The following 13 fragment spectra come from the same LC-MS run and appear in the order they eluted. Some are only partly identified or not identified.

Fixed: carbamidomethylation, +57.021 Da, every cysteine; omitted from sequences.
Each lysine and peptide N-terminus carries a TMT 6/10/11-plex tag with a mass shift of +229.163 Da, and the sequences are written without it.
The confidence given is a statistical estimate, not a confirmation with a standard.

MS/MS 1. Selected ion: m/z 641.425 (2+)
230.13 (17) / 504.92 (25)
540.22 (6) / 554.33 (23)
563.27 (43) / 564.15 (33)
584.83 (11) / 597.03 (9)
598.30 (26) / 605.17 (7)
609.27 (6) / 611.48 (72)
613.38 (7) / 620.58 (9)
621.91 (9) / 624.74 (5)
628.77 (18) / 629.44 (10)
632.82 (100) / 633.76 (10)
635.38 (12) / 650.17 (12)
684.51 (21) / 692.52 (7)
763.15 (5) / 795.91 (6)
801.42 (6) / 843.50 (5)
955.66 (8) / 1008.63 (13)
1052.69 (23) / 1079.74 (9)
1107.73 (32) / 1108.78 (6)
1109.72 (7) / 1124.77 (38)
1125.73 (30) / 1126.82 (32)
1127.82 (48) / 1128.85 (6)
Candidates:
  PKPINVR [0.60]
Fragment annotation: 504.92 is b5++ | 554.33 is b6++ | 598.30 is y5 | 632.82 is p-H2O++ | 684.51 is b2 | 955.66 is y6 | 1008.63 is b5 | 1079.74 is a6 | 1107.73 is b6 | 1108.78 is b6 iso1

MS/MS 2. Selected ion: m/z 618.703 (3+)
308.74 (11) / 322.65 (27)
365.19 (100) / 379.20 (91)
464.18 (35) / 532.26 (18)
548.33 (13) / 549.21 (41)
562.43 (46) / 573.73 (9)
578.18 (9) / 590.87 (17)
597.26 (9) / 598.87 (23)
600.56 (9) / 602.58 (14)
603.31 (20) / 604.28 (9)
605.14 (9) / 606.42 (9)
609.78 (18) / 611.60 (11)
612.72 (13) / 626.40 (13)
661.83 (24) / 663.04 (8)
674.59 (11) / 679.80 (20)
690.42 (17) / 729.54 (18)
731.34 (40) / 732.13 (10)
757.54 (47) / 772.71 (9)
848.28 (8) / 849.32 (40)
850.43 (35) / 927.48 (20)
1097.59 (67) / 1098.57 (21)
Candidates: none found

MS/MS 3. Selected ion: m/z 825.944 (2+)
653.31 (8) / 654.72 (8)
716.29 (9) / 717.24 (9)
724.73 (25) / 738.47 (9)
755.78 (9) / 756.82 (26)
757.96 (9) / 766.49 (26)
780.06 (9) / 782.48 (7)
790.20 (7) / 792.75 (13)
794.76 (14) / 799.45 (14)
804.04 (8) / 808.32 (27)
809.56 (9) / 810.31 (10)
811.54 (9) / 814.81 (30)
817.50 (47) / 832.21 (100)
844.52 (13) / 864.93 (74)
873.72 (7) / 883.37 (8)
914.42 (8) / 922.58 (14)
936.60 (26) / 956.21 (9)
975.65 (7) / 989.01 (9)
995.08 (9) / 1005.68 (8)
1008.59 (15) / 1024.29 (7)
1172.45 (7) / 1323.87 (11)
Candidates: no peptide assigned

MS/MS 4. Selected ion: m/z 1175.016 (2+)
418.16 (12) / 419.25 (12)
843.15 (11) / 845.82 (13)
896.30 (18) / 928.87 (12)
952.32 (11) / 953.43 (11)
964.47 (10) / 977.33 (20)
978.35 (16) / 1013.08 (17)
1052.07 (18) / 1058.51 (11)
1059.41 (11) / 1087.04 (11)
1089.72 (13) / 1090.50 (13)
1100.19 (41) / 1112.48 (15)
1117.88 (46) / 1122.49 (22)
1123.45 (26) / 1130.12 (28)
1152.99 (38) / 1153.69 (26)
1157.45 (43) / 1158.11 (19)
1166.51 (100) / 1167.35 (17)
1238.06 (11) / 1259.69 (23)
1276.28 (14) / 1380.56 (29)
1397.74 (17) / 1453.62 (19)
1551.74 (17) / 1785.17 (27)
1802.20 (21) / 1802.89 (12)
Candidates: unknown

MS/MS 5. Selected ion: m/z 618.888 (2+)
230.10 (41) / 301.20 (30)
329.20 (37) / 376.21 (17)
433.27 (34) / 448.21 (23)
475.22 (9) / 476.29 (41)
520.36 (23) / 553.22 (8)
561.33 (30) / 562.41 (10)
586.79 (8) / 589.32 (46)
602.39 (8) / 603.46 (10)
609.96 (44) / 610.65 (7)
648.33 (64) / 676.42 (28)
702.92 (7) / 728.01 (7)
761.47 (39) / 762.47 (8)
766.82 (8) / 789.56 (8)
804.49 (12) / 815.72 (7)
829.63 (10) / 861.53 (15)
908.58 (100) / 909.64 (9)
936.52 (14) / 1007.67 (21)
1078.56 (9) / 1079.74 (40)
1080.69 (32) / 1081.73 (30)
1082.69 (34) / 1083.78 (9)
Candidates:
  VFLSQGK [0.90]
Bond coverage: 6 of 6
Fragment annotation: 301.20 is a1 | 329.20 is b1 | 376.21 is y1 | 433.27 is y2 | 448.21 is a2 | 476.29 is b2 | 561.33 is y3 or a3 | 589.32 is b3 | 609.96 is p-H2O++ | 610.65 is p-NH3++ | 648.33 is y4 | 676.42 is b4 | 761.47 is y5 | 762.47 is y5 iso1 | 804.49 is b5 | 861.53 is b6 | 908.58 is y6 | 909.64 is y6 iso1

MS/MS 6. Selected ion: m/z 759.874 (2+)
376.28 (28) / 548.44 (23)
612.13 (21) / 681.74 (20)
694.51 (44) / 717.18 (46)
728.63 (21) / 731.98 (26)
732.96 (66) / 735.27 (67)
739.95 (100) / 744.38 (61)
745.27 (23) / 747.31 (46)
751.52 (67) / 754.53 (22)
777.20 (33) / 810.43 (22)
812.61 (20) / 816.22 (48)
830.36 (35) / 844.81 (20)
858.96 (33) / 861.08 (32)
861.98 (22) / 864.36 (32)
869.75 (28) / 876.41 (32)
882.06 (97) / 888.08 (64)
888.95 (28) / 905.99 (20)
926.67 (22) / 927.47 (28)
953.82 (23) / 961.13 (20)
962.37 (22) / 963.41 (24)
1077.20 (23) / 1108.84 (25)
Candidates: unidentified

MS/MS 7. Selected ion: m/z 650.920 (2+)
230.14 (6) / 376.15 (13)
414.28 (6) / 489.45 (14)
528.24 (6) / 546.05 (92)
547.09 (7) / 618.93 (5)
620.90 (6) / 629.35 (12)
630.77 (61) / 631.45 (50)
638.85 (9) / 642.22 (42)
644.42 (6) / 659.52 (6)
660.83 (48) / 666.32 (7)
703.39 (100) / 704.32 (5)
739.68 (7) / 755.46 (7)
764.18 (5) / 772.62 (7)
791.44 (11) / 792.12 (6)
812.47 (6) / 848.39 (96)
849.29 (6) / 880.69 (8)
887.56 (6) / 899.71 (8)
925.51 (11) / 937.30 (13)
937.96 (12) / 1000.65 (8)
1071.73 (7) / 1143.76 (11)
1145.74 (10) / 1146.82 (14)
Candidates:
  IANLNGLK [0.80]
Fragment annotation: 376.15 is y1 | 414.28 is b2 | 489.45 is y2 | 528.24 is b3 | 546.05 is y3 | 547.09 is y3 iso1 | 642.22 is p-H2O++ | 755.46 is b5 | 812.47 is b6 | 887.56 is y6 | 925.51 is b7

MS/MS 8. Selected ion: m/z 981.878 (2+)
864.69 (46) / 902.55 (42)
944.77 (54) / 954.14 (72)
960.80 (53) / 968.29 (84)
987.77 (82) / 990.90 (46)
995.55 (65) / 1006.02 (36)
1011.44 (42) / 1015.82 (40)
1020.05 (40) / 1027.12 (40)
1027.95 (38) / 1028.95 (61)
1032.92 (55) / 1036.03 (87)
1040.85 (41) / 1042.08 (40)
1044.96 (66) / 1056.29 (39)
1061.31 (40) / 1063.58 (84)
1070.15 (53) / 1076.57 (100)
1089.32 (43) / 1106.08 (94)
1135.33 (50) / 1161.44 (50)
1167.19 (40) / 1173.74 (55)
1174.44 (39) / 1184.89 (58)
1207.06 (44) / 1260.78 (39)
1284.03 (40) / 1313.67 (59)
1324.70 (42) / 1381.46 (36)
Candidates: unidentified

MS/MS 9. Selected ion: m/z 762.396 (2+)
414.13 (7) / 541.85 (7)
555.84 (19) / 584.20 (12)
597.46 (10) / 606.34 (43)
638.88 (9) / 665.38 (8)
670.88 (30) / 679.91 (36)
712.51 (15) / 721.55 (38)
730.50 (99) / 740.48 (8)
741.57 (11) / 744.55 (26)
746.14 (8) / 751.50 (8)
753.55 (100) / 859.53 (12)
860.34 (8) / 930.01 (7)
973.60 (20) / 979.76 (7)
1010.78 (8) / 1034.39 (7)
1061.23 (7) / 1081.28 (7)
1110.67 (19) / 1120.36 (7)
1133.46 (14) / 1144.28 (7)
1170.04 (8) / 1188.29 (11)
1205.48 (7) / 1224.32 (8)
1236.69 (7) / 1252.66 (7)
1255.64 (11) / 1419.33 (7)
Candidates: unidentified

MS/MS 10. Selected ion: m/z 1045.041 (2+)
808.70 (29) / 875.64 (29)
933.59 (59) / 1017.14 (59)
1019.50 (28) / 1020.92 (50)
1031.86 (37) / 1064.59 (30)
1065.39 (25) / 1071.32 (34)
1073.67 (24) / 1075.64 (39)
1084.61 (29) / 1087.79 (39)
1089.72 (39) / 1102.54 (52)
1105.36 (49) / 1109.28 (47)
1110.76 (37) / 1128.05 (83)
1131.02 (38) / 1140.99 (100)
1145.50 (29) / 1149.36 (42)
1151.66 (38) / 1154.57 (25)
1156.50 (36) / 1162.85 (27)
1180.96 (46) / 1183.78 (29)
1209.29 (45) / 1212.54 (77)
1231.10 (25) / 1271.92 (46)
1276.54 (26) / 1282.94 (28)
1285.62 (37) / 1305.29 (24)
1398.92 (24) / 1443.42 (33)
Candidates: no reliable match

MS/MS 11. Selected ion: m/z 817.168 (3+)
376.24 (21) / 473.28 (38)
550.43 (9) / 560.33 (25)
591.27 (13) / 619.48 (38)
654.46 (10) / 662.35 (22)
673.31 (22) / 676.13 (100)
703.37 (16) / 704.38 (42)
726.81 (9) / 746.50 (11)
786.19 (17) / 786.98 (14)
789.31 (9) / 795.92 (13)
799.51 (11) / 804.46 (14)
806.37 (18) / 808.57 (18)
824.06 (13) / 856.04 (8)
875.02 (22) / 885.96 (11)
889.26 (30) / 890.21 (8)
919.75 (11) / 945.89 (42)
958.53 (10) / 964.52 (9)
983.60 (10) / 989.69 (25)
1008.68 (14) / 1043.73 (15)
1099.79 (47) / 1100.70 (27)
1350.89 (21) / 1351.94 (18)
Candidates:
  RINAGLNVIGIPSEIISPK [0.90]
Bond coverage: 7 of 18
Fragment annotation: 376.24 is y1 | 473.28 is y2 | 550.43 is y8++ | 560.33 is y3 | 591.27 is b9++ | 619.48 is b10++ | 673.31 is y4 | 676.13 is b11++ | 889.26 is b15++ | 945.89 is b16++ | 1099.79 is y8 | 1100.70 is y8 iso1 | 1350.89 is b11 | 1351.94 is b11 iso1

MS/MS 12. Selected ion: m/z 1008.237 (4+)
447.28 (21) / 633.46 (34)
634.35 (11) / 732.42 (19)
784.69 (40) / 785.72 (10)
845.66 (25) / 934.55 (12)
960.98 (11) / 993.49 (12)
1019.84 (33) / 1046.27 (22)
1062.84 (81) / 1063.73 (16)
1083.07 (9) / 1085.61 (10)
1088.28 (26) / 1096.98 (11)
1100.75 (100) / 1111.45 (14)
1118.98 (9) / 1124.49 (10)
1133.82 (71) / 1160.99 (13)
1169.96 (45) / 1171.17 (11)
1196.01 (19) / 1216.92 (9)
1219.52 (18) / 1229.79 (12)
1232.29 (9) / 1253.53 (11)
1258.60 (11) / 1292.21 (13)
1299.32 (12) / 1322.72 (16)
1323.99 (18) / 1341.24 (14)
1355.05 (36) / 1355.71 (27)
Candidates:
  NCFYLSNARPDNWFCYPCIPNHELVWAK [0.90]
Bond coverage: 12 of 27
Fragment annotation: 447.28 is y2 | 633.46 is y3 | 634.35 is y3 iso1 | 732.42 is y4 | 784.69 is b11++ | 845.66 is y5 | 934.55 is b13++ | 1019.84 is b22+++ | 1062.84 is b23+++ | 1088.28 is b15++ | 1111.45 is y7 or b7-NH3 | 1169.96 is b16++ | 1229.79 is y27+++ | 1232.29 is y17++ | 1322.72 is y9 | 1355.05 is b19++ | 1355.71 is b9

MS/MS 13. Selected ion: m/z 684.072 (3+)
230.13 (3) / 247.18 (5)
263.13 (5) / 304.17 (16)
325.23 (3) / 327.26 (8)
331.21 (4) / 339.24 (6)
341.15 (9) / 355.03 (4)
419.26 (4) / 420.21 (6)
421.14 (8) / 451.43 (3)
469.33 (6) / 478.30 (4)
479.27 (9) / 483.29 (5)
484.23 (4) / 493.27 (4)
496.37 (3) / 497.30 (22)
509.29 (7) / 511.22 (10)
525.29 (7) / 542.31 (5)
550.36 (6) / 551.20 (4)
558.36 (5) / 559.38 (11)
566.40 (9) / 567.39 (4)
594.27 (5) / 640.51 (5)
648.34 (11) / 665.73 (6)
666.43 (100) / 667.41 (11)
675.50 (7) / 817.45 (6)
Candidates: unidentified

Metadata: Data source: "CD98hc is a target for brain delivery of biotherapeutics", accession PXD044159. The sample material stems from Homo sapiens. The study engineers an Fc-based transport vehicle binding CD98hc (SLC3A2) to carry antibodies across the blood-brain barrier, and characterises its kinetics and biodistribution in knock-in mice and cynomolgus monkeys. These runs are TMT-multiplexed proteomics of isolated brain vessels (capillaries), likely used to profile membrane transporter targets such as CD98hc at the blood-brain barrier. The runs are two TMT sets, each split into 8 high-pH fractions. Enzyme used for proteolysis: trypsin. MS/MS on Orbitrap Fusion, fragmentation by CID. Fragments were measured at unit resolution, so match them within 0.5 m/z.